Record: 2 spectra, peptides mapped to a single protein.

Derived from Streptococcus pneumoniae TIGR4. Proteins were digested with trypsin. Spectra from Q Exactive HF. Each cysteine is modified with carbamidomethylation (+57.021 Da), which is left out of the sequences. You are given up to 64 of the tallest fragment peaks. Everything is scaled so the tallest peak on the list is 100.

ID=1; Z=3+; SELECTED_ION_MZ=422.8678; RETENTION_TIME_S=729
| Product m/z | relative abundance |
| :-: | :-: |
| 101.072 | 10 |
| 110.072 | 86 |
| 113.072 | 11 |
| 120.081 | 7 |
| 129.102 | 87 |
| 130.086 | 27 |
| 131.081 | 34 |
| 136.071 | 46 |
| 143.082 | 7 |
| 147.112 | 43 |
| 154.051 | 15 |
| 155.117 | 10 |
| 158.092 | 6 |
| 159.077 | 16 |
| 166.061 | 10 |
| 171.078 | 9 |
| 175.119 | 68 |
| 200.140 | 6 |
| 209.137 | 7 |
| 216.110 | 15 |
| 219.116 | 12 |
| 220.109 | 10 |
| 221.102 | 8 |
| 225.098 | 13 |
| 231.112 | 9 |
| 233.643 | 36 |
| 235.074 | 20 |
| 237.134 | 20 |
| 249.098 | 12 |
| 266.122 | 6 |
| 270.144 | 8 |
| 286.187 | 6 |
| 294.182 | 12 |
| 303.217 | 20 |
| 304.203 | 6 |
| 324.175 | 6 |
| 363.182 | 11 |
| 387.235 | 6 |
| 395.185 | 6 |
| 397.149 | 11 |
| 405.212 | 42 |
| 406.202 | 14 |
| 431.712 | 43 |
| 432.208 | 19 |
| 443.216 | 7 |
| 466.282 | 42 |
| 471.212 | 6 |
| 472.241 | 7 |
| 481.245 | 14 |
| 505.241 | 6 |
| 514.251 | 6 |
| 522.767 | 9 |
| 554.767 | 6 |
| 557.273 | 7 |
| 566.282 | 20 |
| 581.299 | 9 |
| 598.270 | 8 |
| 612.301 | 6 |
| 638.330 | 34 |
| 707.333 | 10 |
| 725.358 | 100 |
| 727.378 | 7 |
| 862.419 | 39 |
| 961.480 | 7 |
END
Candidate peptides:
1. ASM(+15.99)VHSGDYKR (very strong)
Peaks accounted for:
y1: 175.12
y2: 303.22
y3: 466.28
y3^2: 233.64
y4: 581.30
y5: 638.33
y6: 725.36
y6^2: 363.18
y7: 862.42
y7^2: 431.71
y8: 961.48
y8^2: 481.25
y9^2: 554.77
y10^2: 598.27
b2: 159.08
y1-17: 158.09
y2-17: 286.19
y8-18^2: 472.24
y9-64^2: 522.77
y10-64^2: 566.28
a2: 131.08
HS internal: 225.10
SM(+15.99) internal: 235.07
VH internal: 237.13
HSGD internal: 397.15
imm H: 110.07

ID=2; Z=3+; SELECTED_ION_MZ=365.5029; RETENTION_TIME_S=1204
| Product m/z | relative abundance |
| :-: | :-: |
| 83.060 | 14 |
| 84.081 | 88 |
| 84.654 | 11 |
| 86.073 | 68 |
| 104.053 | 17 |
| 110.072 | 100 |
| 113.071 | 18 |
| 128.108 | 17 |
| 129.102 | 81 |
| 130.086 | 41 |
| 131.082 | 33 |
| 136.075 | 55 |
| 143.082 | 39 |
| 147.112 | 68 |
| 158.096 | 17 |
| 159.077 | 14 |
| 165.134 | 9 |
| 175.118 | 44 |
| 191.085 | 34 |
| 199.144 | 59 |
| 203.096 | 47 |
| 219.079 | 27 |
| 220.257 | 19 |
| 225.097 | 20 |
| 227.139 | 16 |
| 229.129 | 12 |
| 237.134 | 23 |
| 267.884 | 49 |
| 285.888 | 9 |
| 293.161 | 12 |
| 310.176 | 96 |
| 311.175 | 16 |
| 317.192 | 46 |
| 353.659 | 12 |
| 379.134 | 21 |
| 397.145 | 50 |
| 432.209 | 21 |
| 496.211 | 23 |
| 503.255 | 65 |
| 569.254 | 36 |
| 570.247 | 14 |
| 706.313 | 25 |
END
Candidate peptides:
1. ASMVHSGDYK (very strong)
Peaks accounted for:
y1: 147.11
y2: 310.18
y5: 569.25
y6: 706.31
y6^2: 353.66
b2: 159.08
y1-18: 129.10
y1-17: 130.09
a2: 131.08
HSGD internal: 397.15
imm K-17: 84.08
imm M: 104.05
imm H: 110.07
imm Y: 136.08

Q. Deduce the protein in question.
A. Large ribosomal subunit protein bL35 (rpmI, P66278).

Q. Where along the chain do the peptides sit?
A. ASMVHSGDYK (47-56), ASMVHSGDYKR (47-57).

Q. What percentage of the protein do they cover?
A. In residues: 11 of 66, or 17%.